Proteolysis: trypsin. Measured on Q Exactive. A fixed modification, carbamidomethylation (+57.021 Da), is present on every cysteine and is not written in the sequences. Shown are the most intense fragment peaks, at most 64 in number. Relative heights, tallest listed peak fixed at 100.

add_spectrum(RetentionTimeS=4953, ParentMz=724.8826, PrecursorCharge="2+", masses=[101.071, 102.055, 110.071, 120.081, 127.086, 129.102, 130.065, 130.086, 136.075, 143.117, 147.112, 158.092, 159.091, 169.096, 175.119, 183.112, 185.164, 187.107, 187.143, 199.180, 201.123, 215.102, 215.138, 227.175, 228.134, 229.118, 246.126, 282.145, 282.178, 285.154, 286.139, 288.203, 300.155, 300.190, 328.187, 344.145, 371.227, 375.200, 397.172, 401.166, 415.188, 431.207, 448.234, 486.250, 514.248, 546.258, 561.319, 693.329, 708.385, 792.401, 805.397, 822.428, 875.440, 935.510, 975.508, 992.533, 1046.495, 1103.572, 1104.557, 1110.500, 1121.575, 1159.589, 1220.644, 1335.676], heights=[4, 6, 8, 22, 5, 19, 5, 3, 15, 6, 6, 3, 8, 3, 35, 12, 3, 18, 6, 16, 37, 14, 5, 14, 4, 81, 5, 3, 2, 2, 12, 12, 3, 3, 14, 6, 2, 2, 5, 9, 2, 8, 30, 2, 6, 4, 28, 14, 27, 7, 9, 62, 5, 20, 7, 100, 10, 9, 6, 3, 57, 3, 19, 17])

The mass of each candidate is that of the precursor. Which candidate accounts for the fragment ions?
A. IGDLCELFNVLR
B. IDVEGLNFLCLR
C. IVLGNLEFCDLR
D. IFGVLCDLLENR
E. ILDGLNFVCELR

Candidate B.

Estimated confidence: 99%
Peaks accounted for: {"y1 +R": 175.119, "y2 +L": 288.203, "y3 +C": 448.234, "y4 +L": 561.319, "y5 +F": 708.385, "y6 +N": 822.428, "y7 +L": 935.510, "y8 +G": 992.533, "y9 +E": 1121.575, "y10 +V": 1220.644, "y11 +D": 1335.676, "b2 +ID": 229.118, "b3 +V": 328.187, "b5 +EG": 514.248, "y1-NH3": 158.092, "y3-NH3": 431.207, "y6-NH3": 805.397, "y8-NH3": 975.508, "y9-H2O": 1103.572, "y9-NH3": 1104.557, "a2": 201.123, "a3": 300.190, "int. DV-CO": 187.107, "int. DV": 215.102, "int. LN": 228.134, "int. EGL-H2O": 282.145, "int. GLN": 285.154, "int. VEG": 286.139, "int. EGL": 300.155, "int. DVE": 344.145, "int. LNF": 375.200, "int. DVEG": 401.166, "Imm-E": 102.055, "Imm-F": 120.081}